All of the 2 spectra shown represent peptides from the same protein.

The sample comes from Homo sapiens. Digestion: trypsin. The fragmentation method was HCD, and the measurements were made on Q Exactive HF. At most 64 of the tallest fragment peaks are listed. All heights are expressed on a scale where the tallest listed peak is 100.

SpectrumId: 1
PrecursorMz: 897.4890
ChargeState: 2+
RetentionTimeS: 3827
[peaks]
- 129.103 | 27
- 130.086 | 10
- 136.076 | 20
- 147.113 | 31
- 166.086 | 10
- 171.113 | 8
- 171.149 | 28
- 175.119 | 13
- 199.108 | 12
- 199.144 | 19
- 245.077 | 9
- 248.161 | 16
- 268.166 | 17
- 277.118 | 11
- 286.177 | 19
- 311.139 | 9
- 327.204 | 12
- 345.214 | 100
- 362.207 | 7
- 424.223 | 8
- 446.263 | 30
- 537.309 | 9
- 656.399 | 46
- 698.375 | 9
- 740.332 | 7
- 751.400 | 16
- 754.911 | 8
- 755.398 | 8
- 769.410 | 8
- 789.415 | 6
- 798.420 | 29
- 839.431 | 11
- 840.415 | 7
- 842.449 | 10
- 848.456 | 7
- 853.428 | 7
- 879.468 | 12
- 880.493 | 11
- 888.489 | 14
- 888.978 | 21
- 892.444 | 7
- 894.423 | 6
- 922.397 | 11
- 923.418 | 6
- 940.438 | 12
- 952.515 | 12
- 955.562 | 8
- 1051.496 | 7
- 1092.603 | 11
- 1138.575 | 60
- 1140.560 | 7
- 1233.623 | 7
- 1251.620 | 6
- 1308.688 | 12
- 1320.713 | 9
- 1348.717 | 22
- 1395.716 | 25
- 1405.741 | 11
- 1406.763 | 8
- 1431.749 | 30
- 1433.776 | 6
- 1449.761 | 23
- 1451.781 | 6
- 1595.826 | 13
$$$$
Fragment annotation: {"y3": 345.21, "b10": 1138.58, "y6": 656.40, "y1": 147.11, "b13-H2O": 1431.75, "y4": 446.26, "y14 2+": 798.42, "a2": 171.15, "y1-H2O": 129.10, "y12": 1395.72, "b13": 1449.76, "b12": 1348.72, "prec-NH3 2+": 888.98, "b2": 199.14, "b3": 286.18, "b3-H2O": 268.17, "y2": 248.16, "prec-H2O 2+": 888.49, "y14": 1595.83, "int(TP)": 199.11, "y3-H2O": 327.20, "y11": 1308.69, "b9": 952.52, "y9": 1092.60, "b8": 839.43, "y1-NH3": 130.09, "a12": 1320.71, "y13 2+": 754.91, "int(TP-CO)": 171.11, "y8": 955.56, "y14-H2O 2+": 789.42}
Rank 1: VVSISSEHLE(+57.02)PITPTK [very likely]

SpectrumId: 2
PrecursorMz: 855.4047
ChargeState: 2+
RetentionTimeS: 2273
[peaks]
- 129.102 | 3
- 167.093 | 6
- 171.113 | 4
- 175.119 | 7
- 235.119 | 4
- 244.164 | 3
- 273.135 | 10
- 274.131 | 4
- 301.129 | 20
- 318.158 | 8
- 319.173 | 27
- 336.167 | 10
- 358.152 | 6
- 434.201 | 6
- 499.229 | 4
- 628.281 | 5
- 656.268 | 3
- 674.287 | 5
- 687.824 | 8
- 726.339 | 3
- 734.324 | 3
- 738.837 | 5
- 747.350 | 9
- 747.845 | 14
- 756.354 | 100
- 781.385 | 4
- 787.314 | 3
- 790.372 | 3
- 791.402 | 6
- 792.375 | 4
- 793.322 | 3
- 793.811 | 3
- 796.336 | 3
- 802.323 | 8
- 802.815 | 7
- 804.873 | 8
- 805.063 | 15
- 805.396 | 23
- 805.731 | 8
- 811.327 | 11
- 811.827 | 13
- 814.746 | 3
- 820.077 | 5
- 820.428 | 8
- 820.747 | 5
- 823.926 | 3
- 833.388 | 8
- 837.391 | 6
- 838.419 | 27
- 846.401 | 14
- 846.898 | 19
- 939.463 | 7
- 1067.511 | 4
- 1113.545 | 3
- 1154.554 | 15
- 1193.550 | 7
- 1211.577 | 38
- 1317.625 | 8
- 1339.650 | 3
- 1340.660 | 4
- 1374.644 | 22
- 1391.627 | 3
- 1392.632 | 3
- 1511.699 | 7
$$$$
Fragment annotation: {"y13 2+": 756.35, "y11": 1211.58, "y3": 319.17, "y7": 838.42, "y12": 1374.64, "int(HY)": 301.13, "prec-NH3 2+": 846.90, "y10": 1154.55, "prec-H2O 2+": 846.40, "y13-NH3 2+": 747.85, "int(HY-CO)": 273.14, "b3": 336.17, "y13-H2O 2+": 747.35, "y14 2+": 804.87, "y12 2+": 687.82, "b3-H2O": 318.16, "y13": 1511.70, "y8": 939.46, "y1": 175.12, "y4": 434.20, "int(HYG)": 358.15, "y5": 628.28, "a2": 171.11, "b4": 499.23, "int(PH)": 235.12, "b12 iso1": 1392.63, "b12": 1391.63}
Rank 1: TPHYGSQTPLH(+57.02)DGSR [very likely]

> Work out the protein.
Transcription elongation factor SPT5 (SUPT5H, O00267).

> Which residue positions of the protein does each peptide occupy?
TPHYGSQTPLHDGSR (799-813), VVSISSEHLEPITPTK (1022-1037).

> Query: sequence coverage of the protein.
They cover 3% of the protein, 31 of its 1087 residues.